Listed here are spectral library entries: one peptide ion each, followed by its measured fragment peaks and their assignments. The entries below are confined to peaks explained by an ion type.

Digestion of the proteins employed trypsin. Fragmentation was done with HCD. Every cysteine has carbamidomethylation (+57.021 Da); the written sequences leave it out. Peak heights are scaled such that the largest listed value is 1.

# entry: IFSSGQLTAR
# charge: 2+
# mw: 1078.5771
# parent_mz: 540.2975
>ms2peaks
84.045, 0.036 <Imm-Q-17>
86.097, 1.000 <Imm-L/I>
101.071, 0.046 <Imm-Q>
120.081, 0.617 <Imm-F>
147.077, 0.015 <int(SS-28)>
158.092, 0.018 <y_1-17>
175.072, 0.025 <int(SS)>
175.119, 0.108 <y_1>
186.088, 0.015 <int(GQ)>
187.144, 0.024 <int(LT-28)>
197.128, 0.022 <int(LT-18)>
207.113, 0.037 <int(FS-28)>
215.139, 0.050 <int(LT)>
233.165, 0.546 <a_2>
235.108, 0.033 <int(FS)>
242.150, 0.015 <int(QL)>
246.156, 0.026 <y_2>
261.160, 0.153 <b_2>
273.120, 0.020 <int(SGQ)>
330.180, 0.027 <b_3-18>
347.204, 0.043 <y_3>
348.195, 0.016 <b_3>
360.151, 0.020 <int(SSGQ)>
460.289, 0.053 <y_4>
474.749, 0.017 <y_9-18(2+)>
588.346, 0.035 <y_5>
645.370, 0.107 <y_6>
732.400, 0.157 <y_7>
801.427, 0.024 <y_8-18>
819.432, 0.742 <y_8>
948.488, 0.028 <y_9-18>
966.501, 0.159 <y_9>
//
Certainty: 0.99

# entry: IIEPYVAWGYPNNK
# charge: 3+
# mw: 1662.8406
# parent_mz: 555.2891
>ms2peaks
129.103, 0.150 <y_1-18>
130.087, 0.064 <y_1-17>
136.076, 0.605 <Imm-Y>
147.113, 0.113 <y_1>
159.092, 0.740 <Imm-W>
199.108, 0.058 <int(EP-28)>
199.181, 0.293 <a_2>
209.092, 0.074 <int(EP-18)>
212.103, 0.146 <int(PN)>
215.139, 0.040 <int(IE-28)>
227.103, 0.052 <int(EP)>
227.176, 0.158 <b_2>
230.130, 0.059 <int(AW-28)>
233.129, 0.243 <int(PY-28)>
243.135, 0.045 <int(IE)>
244.129, 0.051 <y_2-17>
258.124, 0.062 <int(AW)>
261.124, 0.334 <int(PY)>
261.157, 0.233 <y_2>
326.146, 0.105 <int(PNN)>
356.218, 0.089 <b_3>
358.172, 0.053 <y_3-17>
360.192, 0.240 <int(PYV)>
375.200, 0.096 <y_3>
454.239, 0.057 <y_4-18>
455.226, 0.190 <y_4-17>
472.252, 1.000 <y_4>
588.341, 0.042 <a_5>
616.336, 0.100 <b_5>
635.315, 0.110 <y_5>
692.337, 0.397 <y_6>
715.402, 0.060 <b_6>
878.417, 0.143 <y_7>
949.456, 0.079 <y_8>
//
Certainty: 0.99

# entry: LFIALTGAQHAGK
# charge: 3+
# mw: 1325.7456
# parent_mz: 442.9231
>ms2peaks
101.072, 0.106 <Imm-Q>
110.072, 0.421 <Imm-H>
120.081, 1.000 <Imm-F>
129.103, 0.170 <y_1-18>
130.087, 0.112 <y_1-17>
147.113, 0.180 <y_1>
157.134, 0.362 <int(IA-28)>
159.077, 0.069 <int(TG)>
185.129, 0.256 <int(IA)>
187.108, 0.032 <y_2-17>
187.145, 0.106 <int(LT-28)>
204.135, 0.049 <y_2>
209.105, 0.048 <int(HA)>
215.140, 0.079 <int(LT)>
233.165, 0.551 <a_2>
261.160, 0.269 <b_2>
275.172, 0.055 <y_3>
332.198, 0.040 <int(FIA)>
334.677, 0.033 <y_7(2+)>
385.203, 0.099 <y_8(2+)>
412.229, 0.095 <y_4>
668.349, 0.184 <y_7>
769.396, 0.249 <y_8>
882.481, 0.074 <y_9>
953.518, 0.074 <y_10>
//
Certainty: 0.99

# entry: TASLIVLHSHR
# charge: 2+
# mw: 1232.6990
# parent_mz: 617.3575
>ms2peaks
86.097, 0.487 <Imm-L/I>
110.072, 0.175 <Imm-H>
112.087, 0.056 <Imm-R-17>
145.097, 0.599 <a_2>
158.092, 0.061 <y_1-17>
159.077, 0.116 <int(AS)>
173.092, 0.532 <b_2>
173.129, 0.308 <int(SL-28)>
175.119, 0.462 <y_1>
201.124, 0.271 <int(SL)>
225.098, 0.062 <int(HS)>
227.175, 0.052 <int(LI)>
242.113, 0.596 <b_3-18>
260.124, 0.575 <b_3>
312.177, 0.134 <y_2>
314.208, 0.119 <int(SLI)>
325.181, 0.098 <y_5(2+)>
345.213, 0.087 <a_4>
355.198, 0.410 <b_4-18>
373.210, 0.191 <b_4>
374.714, 0.089 <y_6(2+)>
382.185, 0.050 <y_3-17>
399.210, 0.382 <y_3>
431.256, 0.102 <y_7(2+)>
468.280, 0.103 <b_5-18>
486.292, 0.094 <b_5>
487.801, 0.065 <y_8(2+)>
519.248, 0.071 <y_4-17>
531.315, 0.182 <y_9(2+)>
536.270, 0.714 <y_4>
566.833, 0.057 <y_10(2+)>
567.352, 0.073 <b_6-18>
585.360, 0.080 <b_6>
649.354, 0.799 <y_5>
748.423, 1.000 <y_6>
861.506, 0.658 <y_7>
974.586, 0.149 <y_8>
1061.619, 0.317 <y_9>
//
Certainty: 0.99

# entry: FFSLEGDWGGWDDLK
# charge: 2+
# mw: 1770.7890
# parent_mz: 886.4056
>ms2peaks
129.102, 0.098 <y_1-18>
130.086, 0.090 <y_1-17>
147.113, 0.163 <y_1>
159.092, 0.170 <Imm-W>
173.129, 0.321 <int(SL-28)>
201.124, 0.246 <int(SL)>
215.140, 0.063 <int(LE-28)>
217.098, 0.063 <int(FS-18)>
235.108, 0.126 <int(FS)>
243.135, 0.088 <int(LE)>
260.197, 0.240 <y_2>
267.149, 1.000 <a_2>
295.144, 0.585 <b_2>
364.166, 0.508 <b_3-18>
375.225, 0.167 <y_3>
382.176, 0.362 <b_3>
415.182, 0.047 <int(LEGD)>
416.155, 0.105 <int(GDWG)>
472.239, 0.050 <y_4-18>
474.159, 0.045 <int(GWDD)>
477.247, 0.113 <b_4-18>
490.251, 0.197 <y_4>
676.333, 0.108 <y_5>
733.353, 0.236 <y_6>
790.374, 0.467 <y_7>
976.454, 0.414 <y_8>
1091.478, 0.115 <y_9>
1148.502, 0.488 <y_10>
1277.544, 0.309 <y_11>
1390.628, 0.068 <y_12>
1477.666, 0.253 <y_13>
1478.666, 0.282 <y_13 iso1>
//
Certainty: 0.99